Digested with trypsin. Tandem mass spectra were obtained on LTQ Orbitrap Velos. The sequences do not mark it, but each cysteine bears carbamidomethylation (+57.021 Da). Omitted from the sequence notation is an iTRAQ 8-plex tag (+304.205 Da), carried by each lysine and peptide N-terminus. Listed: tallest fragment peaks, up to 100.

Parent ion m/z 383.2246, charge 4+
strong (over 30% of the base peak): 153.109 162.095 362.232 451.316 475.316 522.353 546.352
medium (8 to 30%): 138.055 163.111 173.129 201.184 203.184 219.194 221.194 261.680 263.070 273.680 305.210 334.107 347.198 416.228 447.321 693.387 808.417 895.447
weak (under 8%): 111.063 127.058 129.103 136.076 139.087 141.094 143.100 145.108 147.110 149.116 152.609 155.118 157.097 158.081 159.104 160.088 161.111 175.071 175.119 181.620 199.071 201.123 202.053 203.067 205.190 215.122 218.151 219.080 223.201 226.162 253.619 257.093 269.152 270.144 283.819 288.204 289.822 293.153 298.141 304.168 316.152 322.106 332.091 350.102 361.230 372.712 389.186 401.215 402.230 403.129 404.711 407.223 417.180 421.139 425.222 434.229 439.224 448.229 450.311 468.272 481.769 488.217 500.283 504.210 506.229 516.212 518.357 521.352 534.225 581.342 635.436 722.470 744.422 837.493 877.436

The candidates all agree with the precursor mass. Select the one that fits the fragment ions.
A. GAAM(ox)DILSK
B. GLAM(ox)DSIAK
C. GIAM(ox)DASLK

Option B, GLAM(ox)DSIAK.

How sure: near certain
Identified fragments: [(451.316, "y1"), (226.162, "y1++"), (522.353, "y2"), (261.680, "y2++"), (635.436, "y3"), (722.470, "y4"), (837.493, "y5"), (362.232, "b1"), (475.316, "b2"), (546.352, "b3"), (693.387, "b4"), (808.417, "b5"), (895.447, "b6"), (877.436, "b6-H2O"), (447.321, "a2"), (518.357, "a3"), (173.129, "internal SI-CO"), (175.071, "internal DS-CO"), (201.123, "internal SI"), (203.067, "internal DS"), (219.080, "internal AM(ox)"), (263.070, "internal M(ox)D"), (332.091, "internal M(ox)DS-H2O"), (334.107, "internal AM(ox)D"), (350.102, "internal M(ox)DS"), (421.139, "internal AM(ox)DS"), (305.210, "intact tag")]